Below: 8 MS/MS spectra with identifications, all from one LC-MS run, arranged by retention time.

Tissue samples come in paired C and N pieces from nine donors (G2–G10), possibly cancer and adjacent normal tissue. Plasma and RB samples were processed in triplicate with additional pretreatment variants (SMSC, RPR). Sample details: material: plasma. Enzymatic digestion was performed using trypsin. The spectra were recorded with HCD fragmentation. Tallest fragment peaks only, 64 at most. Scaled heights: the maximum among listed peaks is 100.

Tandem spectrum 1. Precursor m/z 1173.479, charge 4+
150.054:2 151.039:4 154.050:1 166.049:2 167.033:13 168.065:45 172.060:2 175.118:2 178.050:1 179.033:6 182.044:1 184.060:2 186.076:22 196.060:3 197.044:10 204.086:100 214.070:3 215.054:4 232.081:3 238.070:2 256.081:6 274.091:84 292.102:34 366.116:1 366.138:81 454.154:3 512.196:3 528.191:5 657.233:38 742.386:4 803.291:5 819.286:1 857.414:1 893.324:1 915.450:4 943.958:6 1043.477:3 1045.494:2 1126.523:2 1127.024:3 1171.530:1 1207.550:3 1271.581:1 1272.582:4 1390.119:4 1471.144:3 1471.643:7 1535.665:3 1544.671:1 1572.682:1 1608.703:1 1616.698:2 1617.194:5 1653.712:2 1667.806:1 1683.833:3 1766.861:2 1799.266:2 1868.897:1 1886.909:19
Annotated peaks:
- 168.07: HexNAc-2H2O oxonium
- 175.12: y1
- 186.08: HexNAc-H2O oxonium
- 204.09: HexNAc oxonium
- 274.09: NeuAc-H2O oxonium
- 292.10: NeuAc oxonium
- 366.14: HexHexNAc oxonium
- 512.20: HexHexNAcFuc oxonium
- 528.19: Hex2HexNAc oxonium
- 657.23: HexHexNAcNeuAc oxonium
- 742.39: y5
- 857.41: y6
- 943.96: Y1²⁺
- 1043.48: y8
- 1045.49: Y2²⁺
- 1126.52: Y3²⁺
- 1127.02: Y3²⁺ iso1
- 1171.53: y9
- 1207.55: Y4²⁺
- 1272.58: y10
- 1683.83: Y0
- 1886.91: Y1
ID: LAN[Glycan:HexNAc5Hex6Fuc1NeuAc3]LTQGEDQYYLR
Certainty: high, 90%
PTMs: an N-glycan of composition HexNAc5Hex6Fuc1NeuAc3 on N3
Backbone bonds with an ion: 6 of 13

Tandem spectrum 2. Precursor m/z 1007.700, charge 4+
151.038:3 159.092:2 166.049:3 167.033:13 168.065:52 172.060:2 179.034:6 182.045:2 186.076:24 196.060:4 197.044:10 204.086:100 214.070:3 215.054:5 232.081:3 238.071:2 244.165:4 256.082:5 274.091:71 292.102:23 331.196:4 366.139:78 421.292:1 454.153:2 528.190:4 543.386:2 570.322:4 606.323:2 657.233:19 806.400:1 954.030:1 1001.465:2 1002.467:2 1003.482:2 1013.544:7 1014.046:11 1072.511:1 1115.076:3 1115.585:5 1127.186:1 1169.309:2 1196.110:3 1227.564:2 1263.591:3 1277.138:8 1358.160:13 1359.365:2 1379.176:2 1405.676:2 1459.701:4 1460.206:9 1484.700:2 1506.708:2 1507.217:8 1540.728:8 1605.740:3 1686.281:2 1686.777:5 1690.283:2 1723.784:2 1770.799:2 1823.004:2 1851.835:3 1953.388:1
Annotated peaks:
- 168.07: HexNAc-2H2O oxonium
- 186.08: HexNAc-H2O oxonium
- 204.09: HexNAc oxonium
- 244.17: y2
- 331.20: y3
- 366.14: HexHexNAc oxonium
- 528.19: Hex2HexNAc oxonium
- 606.32: y5
- 806.40: y7
- 1072.51: Y2³⁺
- 1263.59: y11
- 1506.71: Y1²⁺
ID: LPTQNITFQTESSVAEQEAEFQSPK carrying about 1216 Da of N-glycan of unsettled composition, taking the precursor as the M+2 isotope peak
Certainty: high, 90%

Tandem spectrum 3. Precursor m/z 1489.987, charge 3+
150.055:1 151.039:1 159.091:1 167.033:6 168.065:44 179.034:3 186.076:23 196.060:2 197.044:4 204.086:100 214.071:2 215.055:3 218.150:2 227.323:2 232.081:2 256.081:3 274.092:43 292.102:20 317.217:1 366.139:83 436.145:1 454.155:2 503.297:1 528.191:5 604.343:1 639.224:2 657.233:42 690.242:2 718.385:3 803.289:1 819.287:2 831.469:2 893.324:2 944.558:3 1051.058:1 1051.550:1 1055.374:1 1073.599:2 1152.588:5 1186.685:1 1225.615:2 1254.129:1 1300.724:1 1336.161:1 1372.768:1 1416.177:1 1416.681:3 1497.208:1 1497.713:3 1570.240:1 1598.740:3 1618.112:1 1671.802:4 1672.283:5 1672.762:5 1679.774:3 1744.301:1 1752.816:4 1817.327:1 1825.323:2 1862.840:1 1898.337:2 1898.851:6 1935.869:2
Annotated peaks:
- 159.09: immonium W
- 168.07: HexNAc-2H2O oxonium
- 186.08: HexNAc-H2O oxonium
- 204.09: HexNAc oxonium
- 218.15: y2
- 274.09: NeuAc-H2O oxonium
- 292.10: NeuAc oxonium
- 317.22: y3
- 366.14: HexHexNAc oxonium
- 503.30: y4
- 528.19: Hex2HexNAc oxonium
- 604.34: y5
- 657.23: HexHexNAcNeuAc oxonium
- 718.39: y6
- 831.47: y7
- 944.56: y8
- 1051.06: Y0²⁺
- 1073.60: y9
- 1152.59: Y1²⁺
- 1186.69: y10
- 1254.13: Y2²⁺
- 1300.72: y11
- 1416.18: Y4²⁺
- 1416.68: Y4²⁺ iso1
- 1497.21: Y5²⁺
- 1497.71: Y5²⁺ iso1
ID: VLSNNSDANLELINTWVAK carrying about 2367 Da of N-glycan of unsettled composition
Certainty: high, 90%

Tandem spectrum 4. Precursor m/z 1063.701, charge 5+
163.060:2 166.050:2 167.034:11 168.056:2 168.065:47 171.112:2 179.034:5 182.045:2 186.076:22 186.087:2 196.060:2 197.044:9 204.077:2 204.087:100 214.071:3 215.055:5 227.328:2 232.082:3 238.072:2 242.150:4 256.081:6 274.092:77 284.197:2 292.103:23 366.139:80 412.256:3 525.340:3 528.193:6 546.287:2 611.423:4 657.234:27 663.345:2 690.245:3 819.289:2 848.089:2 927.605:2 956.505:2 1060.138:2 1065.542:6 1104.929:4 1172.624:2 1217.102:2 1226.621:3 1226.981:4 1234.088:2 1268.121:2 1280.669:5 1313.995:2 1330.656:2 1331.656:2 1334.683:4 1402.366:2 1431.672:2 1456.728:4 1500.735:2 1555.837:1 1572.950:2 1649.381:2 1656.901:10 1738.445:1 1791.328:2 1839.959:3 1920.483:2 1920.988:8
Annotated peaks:
- 168.07: HexNAc-2H2O oxonium
- 171.11: b2
- 186.08: HexNAc-H2O oxonium
- 204.09: HexNAc oxonium
- 242.15: internal-LQ
- 274.09: NeuAc-H2O oxonium
- 284.20: b3
- 292.10: NeuAc oxonium
- 366.14: HexHexNAc oxonium
- 412.26: b4
- 525.34: b5
- 528.19: Hex2HexNAc oxonium
- 611.42: y5
- 657.23: HexHexNAcNeuAc oxonium
- 927.61: y8
- 1104.93: Y1³⁺
- 1172.62: Y2³⁺
- 1280.67: Y4³⁺
- 1334.68: Y5³⁺
- 1656.90: Y1²⁺
- 1920.48: Y4²⁺
ID: AVLQLNEEGVDTAGSTGVTLN[Glycan:HexNAc4Hex5NeuAc2]LTSKPIILR
Certainty: high, 90%
PTMs: an N-glycan of composition HexNAc4Hex5NeuAc2 on N21
Backbone bonds with an ion: 6 of 29

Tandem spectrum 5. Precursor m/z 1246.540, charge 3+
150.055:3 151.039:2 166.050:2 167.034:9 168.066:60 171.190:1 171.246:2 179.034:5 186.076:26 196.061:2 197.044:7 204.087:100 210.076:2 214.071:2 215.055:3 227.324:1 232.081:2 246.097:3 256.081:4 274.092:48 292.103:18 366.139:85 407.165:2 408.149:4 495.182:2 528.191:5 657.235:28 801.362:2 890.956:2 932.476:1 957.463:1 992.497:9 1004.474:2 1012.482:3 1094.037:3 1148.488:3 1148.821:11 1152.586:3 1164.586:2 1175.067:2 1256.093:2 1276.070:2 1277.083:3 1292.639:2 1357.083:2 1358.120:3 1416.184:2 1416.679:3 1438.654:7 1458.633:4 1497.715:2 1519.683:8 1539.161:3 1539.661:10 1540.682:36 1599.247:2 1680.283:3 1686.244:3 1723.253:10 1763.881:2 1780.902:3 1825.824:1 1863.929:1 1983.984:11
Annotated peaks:
- 168.07: HexNAc-2H2O oxonium
- 186.08: HexNAc-H2O oxonium
- 204.09: HexNAc oxonium
- 274.09: NeuAc-H2O oxonium
- 292.10: NeuAc oxonium
- 366.14: HexHexNAc oxonium
- 528.19: Hex2HexNAc oxonium
- 657.24: HexHexNAcNeuAc oxonium
- 801.36: b7
- 890.96: Y0²⁺
- 992.50: Y1²⁺
- 1094.04: Y2²⁺
- 1164.59: b10
- 1175.07: Y3²⁺
- 1256.09: Y4²⁺
- 1292.64: b11
- 1780.90: Y0
- 1983.98: Y1
ID: DLQSLEDILHQVEN[Glycan:HexNAc5Hex4NeuAc1]K isolated at M+2
Certainty: high, 90%
PTMs: an N-glycan of composition HexNAc5Hex4NeuAc1 on N14
Backbone bonds with an ion: 3 of 14

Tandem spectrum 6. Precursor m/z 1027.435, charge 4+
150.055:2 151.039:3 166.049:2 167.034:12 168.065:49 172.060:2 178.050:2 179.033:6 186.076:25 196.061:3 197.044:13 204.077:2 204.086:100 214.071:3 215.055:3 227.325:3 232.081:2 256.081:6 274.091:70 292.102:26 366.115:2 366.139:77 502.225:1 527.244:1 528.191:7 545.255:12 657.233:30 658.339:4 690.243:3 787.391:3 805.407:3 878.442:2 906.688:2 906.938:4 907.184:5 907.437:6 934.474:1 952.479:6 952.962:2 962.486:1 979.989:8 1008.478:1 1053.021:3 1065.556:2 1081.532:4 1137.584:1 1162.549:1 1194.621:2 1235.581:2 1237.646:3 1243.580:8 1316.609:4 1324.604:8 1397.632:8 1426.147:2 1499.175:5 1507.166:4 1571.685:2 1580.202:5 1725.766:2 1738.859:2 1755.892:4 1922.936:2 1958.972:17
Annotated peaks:
- 168.07: HexNAc-2H2O oxonium
- 186.08: HexNAc-H2O oxonium
- 204.09: HexNAc oxonium
- 274.09: NeuAc-H2O oxonium
- 292.10: NeuAc oxonium
- 366.14: HexHexNAc oxonium
- 502.23: b5-NH3
- 527.24: y5-H2O
- 528.19: Hex2HexNAc oxonium
- 545.26: y5
- 657.23: HexHexNAcNeuAc oxonium
- 658.34: y6
- 787.39: b8-NH3
- 805.41: y7
- 878.44: Y0²⁺
- 934.47: b9-NH3
- 952.48: y8
- 979.99: Y1²⁺
- 1053.02: Y1+Fuc²⁺
- 1065.56: y9
- 1081.53: b10-NH3
- 1162.55: Y3²⁺
- 1194.62: b11-NH3
- 1237.65: y11
- 1243.58: Y4²⁺
- 1324.60: Y5²⁺
- 1755.89: Y0
- 1958.97: Y1
ID: YLGN[Glycan:HexNAc4Hex5Fuc1NeuAc2]ATAIFFLPDEGK
Certainty: high, 90%
PTMs: an N-glycan of composition HexNAc4Hex5Fuc1NeuAc2 on N4
Backbone bonds with an ion: 6 of 15

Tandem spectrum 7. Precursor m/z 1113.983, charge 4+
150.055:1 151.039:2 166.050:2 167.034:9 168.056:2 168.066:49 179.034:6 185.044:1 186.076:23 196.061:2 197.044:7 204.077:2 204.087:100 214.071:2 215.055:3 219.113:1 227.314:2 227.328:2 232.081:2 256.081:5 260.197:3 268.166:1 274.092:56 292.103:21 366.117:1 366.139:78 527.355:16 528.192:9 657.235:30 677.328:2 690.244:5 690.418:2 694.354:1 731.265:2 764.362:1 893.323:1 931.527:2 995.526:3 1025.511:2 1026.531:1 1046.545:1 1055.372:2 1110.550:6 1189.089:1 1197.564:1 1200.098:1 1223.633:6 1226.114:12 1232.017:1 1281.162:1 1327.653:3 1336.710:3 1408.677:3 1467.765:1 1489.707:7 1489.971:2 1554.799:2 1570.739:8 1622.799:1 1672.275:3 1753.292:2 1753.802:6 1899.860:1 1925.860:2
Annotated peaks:
- 168.07: HexNAc-2H2O oxonium
- 186.08: HexNAc-H2O oxonium
- 204.09: HexNAc oxonium
- 219.11: b2
- 260.20: y2
- 268.17: internal-PGI
- 274.09: NeuAc-H2O oxonium
- 292.10: NeuAc oxonium
- 366.14: HexHexNAc oxonium
- 527.36: y5
- 528.19: Hex2HexNAc oxonium
- 657.24: HexHexNAcNeuAc oxonium
- 677.33: b6-NH3
- 690.42: y6
- 694.35: b6
- 764.36: b7-NH3
- 931.53: y9-CH4SO
- 995.53: y9
- 1025.51: b9
- 1046.55: y10-CH4SO
- 1110.55: y10
- 1223.63: y11
- 1226.11: Y1²⁺
- 1327.65: Y2²⁺
- 1336.71: y12
- 1408.68: Y3²⁺
- 1467.77: y13
- 1489.71: Y4²⁺
- 1554.80: y14
- 1570.74: Y5²⁺
ID: AFITN[Glycan:HexNAc4Hex5NeuAc2]FSMIIDGM[Oxidation]TYPGIIK
Certainty: high, 90%
PTMs: an N-glycan of composition HexNAc4Hex5NeuAc2 on N5 and oxidation on M13
Backbone bonds with an ion: 10 of 19

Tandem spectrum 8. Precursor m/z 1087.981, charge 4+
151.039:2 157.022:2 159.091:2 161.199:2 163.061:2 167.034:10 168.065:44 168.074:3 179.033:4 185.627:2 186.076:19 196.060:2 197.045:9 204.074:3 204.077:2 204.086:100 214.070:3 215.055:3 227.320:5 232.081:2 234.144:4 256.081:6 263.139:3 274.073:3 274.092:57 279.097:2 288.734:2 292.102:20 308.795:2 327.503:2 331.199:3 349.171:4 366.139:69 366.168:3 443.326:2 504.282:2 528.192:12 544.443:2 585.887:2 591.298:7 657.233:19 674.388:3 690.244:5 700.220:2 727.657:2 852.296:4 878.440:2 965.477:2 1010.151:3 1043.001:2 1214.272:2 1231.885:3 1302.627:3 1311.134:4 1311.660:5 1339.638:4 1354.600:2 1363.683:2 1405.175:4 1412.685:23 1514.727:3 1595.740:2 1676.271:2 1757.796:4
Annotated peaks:
- 168.07: HexNAc-2H2O oxonium
- 186.08: HexNAc-H2O oxonium
- 204.09: HexNAc oxonium
- 234.14: y2
- 263.14: b2
- 349.17: y3
- 366.14: HexHexNAc oxonium
- 504.28: b4
- 528.19: Hex2HexNAc oxonium
- 591.30: y5
- 674.39: b6
- 878.44: y8
- 965.48: y9
- 1311.13: Y0²⁺
- 1412.69: Y1²⁺
- 1676.27: Y4²⁺
ID: VYLQGLIDC[Carbamidomethyl]YLFGNSSTVLEDSK, glycosylated (about 1728 Da of glycan, composition uncertain)
Certainty: high, 90%